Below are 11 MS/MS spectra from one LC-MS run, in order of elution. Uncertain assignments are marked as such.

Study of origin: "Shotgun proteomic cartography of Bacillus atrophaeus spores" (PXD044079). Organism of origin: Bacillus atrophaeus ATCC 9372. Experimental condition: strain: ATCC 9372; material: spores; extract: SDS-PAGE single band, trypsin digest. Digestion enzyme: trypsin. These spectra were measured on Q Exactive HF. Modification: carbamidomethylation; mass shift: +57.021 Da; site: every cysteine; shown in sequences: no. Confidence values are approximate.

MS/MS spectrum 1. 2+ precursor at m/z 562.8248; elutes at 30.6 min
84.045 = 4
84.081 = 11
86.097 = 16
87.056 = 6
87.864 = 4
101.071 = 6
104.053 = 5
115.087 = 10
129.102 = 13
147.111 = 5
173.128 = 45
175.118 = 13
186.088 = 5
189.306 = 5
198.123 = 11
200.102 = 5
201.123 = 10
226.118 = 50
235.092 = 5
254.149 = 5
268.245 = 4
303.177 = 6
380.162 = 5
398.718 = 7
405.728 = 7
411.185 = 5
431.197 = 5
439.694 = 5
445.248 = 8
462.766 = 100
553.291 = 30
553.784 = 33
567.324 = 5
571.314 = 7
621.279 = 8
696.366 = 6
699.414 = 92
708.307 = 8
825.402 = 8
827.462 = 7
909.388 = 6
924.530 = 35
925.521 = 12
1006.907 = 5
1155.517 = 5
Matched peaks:
ion	m/z
y8²⁺	462.766
y6	699.414
internal PQ	226.118
a2	173.128
y8	924.530
imm L/I	86.097
y1-H2O	129.102
internal PQ-CO	198.123
imm K-NH3	84.081
b2	201.123
y7-NH3²⁺	405.728
y7	827.462
imm Q	101.071
y1	147.111
imm E-H2O	84.045
Putative peptide: SIPQPIRGEK - probable
Bond coverage: 4 of 9
Taxon: Bacillus atrophaeus

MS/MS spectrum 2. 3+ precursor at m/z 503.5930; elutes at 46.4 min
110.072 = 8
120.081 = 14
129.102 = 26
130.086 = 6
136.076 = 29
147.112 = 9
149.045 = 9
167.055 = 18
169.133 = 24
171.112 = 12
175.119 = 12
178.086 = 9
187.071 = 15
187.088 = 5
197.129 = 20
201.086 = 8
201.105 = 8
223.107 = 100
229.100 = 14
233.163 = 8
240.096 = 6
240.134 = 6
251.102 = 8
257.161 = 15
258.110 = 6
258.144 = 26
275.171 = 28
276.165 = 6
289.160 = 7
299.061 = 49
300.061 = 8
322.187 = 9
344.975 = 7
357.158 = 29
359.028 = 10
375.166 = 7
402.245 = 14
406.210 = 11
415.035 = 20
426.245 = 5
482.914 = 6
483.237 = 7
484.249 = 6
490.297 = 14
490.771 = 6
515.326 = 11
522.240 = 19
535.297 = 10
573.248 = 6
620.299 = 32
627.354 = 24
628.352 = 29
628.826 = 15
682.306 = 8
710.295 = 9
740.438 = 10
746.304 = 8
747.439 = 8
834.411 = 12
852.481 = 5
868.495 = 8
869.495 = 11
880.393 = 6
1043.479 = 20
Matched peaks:
ion	m/z
y10²⁺	620.299
imm Y	136.076
y2-H2O	258.144
y1-H2O	129.102
y8	1043.479
y8²⁺	522.240
b2	171.112
y1	147.112
y5	710.295
imm H	110.072
y4	573.248
y1-NH3	130.086
y7	880.393
Putative peptide: IGVPVYGIHCHEK - secure
Bond coverage: 7 of 12
Taxon: Bacillus atrophaeus
Further peaks fit a co-eluting peptide: SYGEAEQIHTITR, charge 3, m/z 502.25; its peaks: y1 175.119, b2 251.102, y2 276.165, y4 490.297, y5 627.354, y6 740.438, y7 868.495

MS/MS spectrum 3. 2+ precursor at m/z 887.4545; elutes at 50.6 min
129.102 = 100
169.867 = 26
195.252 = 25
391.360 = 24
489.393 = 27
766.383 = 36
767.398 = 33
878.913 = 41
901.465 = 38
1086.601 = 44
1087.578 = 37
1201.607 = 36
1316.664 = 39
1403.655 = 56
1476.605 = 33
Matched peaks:
ion	m/z
y12	1403.655
y9	1086.601
y11	1316.664
y7	901.465
y10	1201.607
y13²⁺	766.383
Putative peptide: IEKSDDGKTYTFTIR - probable
Bond coverage: 6 of 14
Taxon: Bacillus atrophaeus

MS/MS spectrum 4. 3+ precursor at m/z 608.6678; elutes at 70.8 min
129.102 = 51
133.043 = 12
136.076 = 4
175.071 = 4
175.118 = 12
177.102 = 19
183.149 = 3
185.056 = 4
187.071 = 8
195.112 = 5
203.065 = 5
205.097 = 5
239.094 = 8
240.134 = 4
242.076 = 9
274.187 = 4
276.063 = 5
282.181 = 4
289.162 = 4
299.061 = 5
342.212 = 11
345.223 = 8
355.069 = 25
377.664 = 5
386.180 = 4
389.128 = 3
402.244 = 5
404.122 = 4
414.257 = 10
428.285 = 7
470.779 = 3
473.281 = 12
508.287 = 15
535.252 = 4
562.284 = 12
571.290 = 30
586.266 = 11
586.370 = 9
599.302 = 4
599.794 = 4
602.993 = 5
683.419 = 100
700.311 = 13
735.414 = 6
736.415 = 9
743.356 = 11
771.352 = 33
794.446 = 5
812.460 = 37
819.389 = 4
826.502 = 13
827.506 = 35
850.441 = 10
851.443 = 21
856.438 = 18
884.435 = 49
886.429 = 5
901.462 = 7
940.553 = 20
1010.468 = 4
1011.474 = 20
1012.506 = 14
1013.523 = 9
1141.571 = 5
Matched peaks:
ion	m/z
y6	683.419
b8	884.435
y7	812.460
b7	771.352
b10²⁺	571.290
y8	940.553
a8	856.438
b6	700.311
b10-H2O²⁺	562.284
y1	175.118
y4	473.281
a7	743.356
b5	586.266
y6²⁺	342.212
y5	586.370
b10	1141.571
p-NH3³⁺	602.993
y7-H2O	794.446
b7-NH3²⁺	377.664
y3	402.244
y2	289.162
internal PLA	282.181
b7²⁺	386.180
y8²⁺	470.779
Putative peptide: ARGWDNALKEPLAINR - secure
Bond coverage: 11 of 15
Taxon: Bacillus atrophaeus
Further peaks fit a co-eluting peptide: GFCDQVYAVR, charge 2, m/z 607.79; its peaks: b2 205.097, y2 274.187, y3 345.223, y4 508.287, y6 735.414, y7 850.441, y8 1010.468

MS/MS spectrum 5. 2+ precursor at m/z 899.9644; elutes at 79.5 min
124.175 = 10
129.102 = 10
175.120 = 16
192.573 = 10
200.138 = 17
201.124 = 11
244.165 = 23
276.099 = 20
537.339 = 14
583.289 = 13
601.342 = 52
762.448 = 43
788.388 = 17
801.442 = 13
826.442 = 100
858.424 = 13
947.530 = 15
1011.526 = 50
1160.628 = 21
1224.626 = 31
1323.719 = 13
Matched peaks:
ion	m/z
y8	826.442
y5	601.342
y10	1011.526
y8-CH4SO	762.448
y12	1224.626
y2	244.165
internal AGM[Oxidation]	276.099
b8	788.388
y10-CH4SO	947.530
y5-CH4SO	537.339
internal PGAPM[Oxidation]L	583.289
y13	1323.719
b2	201.124
y1-H2O	129.102
Putative peptide: SIAGM[Oxidation]VNVGQPGAPM[Oxidation]LPK - probable
Bond coverage: 7 of 17
Taxon: Bacillus atrophaeus

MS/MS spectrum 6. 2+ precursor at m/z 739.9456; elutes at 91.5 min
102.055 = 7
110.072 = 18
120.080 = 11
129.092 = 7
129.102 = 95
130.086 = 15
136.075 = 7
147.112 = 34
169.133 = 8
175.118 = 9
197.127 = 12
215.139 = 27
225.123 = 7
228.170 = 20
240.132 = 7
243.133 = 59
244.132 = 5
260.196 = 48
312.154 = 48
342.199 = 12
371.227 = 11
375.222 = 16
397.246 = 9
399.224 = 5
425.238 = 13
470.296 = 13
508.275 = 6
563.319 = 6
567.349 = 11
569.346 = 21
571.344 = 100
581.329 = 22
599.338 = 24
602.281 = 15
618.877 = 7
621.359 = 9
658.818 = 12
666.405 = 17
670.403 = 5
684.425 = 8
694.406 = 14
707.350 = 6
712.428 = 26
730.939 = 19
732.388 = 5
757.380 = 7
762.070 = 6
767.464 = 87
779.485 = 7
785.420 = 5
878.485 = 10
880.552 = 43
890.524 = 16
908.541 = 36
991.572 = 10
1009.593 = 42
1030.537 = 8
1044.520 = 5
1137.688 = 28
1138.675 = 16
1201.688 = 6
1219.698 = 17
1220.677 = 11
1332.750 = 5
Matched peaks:
ion	m/z
y5	571.344
y1-H2O	129.102
y7	767.464
b2	243.133
internal PVD	312.154
y2	260.196
y8	880.552
y9	1009.593
b8	908.541
y1	147.112
y10	1137.688
a2	215.139
b6	712.428
b5	599.338
b5-H2O	581.329
y10²⁺	569.346
internal VK	228.170
p-H2O²⁺	730.939
b11	1219.698
b8-H2O	890.524
y3	375.222
y1-NH3	130.086
b6-H2O	694.406
b4	470.296
internal PVDI	425.238
internal PV	197.127
b3	342.199
internal KEL	371.227
y9-H2O	991.572
internal PVPVDI	621.359
internal PV-CO	169.133
a6	684.425
b2-H2O	225.123
a1	102.055
y11²⁺	618.877
internal PVPVD	508.275
b11-H2O	1201.688
y6	670.403
Putative peptide: ELVKELPVPVDIK - secure
Bond coverage: 10 of 12
Taxon: Bacillus atrophaeus

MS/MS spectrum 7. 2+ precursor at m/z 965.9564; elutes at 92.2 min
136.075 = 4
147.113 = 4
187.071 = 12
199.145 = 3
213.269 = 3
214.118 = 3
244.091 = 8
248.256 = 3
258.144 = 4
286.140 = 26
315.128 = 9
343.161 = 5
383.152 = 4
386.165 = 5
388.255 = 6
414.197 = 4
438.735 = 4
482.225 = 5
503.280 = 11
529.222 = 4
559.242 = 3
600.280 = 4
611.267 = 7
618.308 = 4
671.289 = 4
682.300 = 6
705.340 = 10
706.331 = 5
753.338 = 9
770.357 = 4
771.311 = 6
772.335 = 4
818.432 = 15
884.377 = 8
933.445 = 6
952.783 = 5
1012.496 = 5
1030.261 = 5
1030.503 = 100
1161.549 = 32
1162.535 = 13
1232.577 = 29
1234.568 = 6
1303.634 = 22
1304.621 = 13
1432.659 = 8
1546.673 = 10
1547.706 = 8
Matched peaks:
ion	m/z
y9	1030.503
y10	1161.549
y11	1232.577
b3	286.140
y12	1303.634
y7	818.432
b2	187.071
y4	503.280
y6	705.340
internal NEA	315.128
b8-NH3	753.338
y13	1432.659
internal NE	244.091
b9-NH3	884.377
b6-NH3	611.267
b7-NH3	682.300
y3	388.255
y8	933.445
b5-NH3	482.225
internal NEAA	386.165
y9-H2O	1012.496
internal VNE	343.161
y1	147.113
b8	770.357
y5	618.308
internal VNEA	414.197
a3	258.144
internal VV	199.145
internal VN	214.118
Putative peptide: GEVVNEAAMPDLSDDQLK - secure
Bond coverage: 14 of 17
Taxon: Bacillus atrophaeus

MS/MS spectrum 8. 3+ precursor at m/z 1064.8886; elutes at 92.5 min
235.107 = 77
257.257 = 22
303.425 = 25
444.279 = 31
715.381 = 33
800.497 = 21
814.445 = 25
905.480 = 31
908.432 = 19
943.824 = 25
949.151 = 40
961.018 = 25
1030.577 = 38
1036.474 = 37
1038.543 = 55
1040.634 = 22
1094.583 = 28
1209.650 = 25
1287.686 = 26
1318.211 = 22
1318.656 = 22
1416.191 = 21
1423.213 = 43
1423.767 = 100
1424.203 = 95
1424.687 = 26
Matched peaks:
ion	m/z
b2	235.107
y27²⁺	1423.213
y27³⁺	949.151
y9	1030.577
y18²⁺	905.480
y21²⁺	1094.583
y19-NH3²⁺	961.018
y23²⁺	1209.650
y7	800.497
Putative peptide: YALPNSEVMIHQPLGGAQGQATEIEIAAKR - uncertain

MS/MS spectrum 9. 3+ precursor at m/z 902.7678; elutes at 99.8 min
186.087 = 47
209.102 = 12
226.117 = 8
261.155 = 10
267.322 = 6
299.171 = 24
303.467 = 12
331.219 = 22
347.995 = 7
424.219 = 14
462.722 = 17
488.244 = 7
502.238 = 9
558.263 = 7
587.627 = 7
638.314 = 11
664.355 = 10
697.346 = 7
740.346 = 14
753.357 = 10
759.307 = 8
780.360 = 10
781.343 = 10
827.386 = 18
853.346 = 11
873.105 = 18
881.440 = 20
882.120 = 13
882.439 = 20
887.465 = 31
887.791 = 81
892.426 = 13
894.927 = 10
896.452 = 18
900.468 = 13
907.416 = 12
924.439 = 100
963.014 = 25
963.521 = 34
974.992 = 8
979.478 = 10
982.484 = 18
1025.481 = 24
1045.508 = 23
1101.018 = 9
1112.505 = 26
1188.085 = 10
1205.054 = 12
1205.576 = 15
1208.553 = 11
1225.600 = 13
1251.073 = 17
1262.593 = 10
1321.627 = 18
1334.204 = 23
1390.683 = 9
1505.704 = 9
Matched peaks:
ion	m/z
y9	924.439
b2	186.087
y11	1112.505
b3	299.171
y10	1025.481
y8	827.386
y9²⁺	462.722
y3	424.219
y7	740.346
y12	1225.600
y9-NH3	907.416
b11	1208.553
y2	261.155
b5-NH3	558.263
Putative peptide: GQLFETFRGDGLCLSTPSGSTAYNK - probable
Bond coverage: 11 of 24
Taxon: Bacillus atrophaeus

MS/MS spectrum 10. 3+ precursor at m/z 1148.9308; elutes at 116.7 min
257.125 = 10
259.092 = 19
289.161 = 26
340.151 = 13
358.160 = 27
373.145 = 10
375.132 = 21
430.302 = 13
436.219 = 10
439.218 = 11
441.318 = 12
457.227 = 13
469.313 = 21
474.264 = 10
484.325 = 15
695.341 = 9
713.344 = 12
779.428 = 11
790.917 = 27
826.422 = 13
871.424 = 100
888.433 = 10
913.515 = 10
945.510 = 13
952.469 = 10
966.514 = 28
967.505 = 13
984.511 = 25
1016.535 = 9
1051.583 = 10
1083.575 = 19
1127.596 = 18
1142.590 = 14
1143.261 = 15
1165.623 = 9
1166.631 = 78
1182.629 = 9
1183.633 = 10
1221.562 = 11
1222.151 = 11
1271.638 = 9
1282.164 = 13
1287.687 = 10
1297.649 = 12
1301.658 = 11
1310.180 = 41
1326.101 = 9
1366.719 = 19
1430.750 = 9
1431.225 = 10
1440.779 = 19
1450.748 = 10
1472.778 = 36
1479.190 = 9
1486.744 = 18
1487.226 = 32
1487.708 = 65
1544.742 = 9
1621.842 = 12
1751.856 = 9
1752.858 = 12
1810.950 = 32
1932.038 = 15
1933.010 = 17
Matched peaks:
ion	m/z
y22²⁺	1166.631
y25²⁺	1310.180
y18²⁺	966.514
b3	358.160
b2	259.092
y26²⁺	1366.719
p-NH3³⁺	1143.261
y18	1932.038
b4	457.227
b3-H2O	340.151
y4	430.302
b7	826.422
b6	713.344
y7	779.428
y23-H2O²⁺	1222.151
b4-H2O	439.218
y25-NH3²⁺	1301.658
y27²⁺	1430.750
b6-H2O	695.341
Putative peptide: EEVVQQLGTEPGFVGPVEVSKEVEVYADLAVK - probable
Bond coverage: 10 of 31
Taxon: Bacillus atrophaeus

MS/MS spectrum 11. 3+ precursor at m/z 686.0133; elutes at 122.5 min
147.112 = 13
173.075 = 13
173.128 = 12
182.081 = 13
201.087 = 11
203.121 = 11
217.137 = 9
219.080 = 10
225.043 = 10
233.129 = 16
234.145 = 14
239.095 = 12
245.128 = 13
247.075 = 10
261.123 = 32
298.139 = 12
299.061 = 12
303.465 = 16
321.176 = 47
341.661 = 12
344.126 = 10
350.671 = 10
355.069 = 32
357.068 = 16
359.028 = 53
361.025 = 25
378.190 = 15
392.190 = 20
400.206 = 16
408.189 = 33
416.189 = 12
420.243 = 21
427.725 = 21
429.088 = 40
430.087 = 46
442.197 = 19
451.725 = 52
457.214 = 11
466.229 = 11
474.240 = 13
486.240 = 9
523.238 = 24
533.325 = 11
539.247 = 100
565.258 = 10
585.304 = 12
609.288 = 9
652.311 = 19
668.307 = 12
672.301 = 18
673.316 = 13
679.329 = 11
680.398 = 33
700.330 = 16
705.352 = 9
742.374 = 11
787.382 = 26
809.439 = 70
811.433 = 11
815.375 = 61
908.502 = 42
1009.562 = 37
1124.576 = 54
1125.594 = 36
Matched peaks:
ion	m/z
y7	809.439
b7-H2O	815.375
y10	1124.576
y3	321.176
y8	908.502
y9	1009.562
b7-H2O²⁺	408.189
y6	680.398
y4	420.243
y2	234.145
y1	147.112
internal KDMV	474.240
y5	533.325
a2	203.121
Putative peptide: MVDIKDMVDTVEFLVSSK - secure
Bond coverage: 10 of 17
Taxon: Bacillus atrophaeus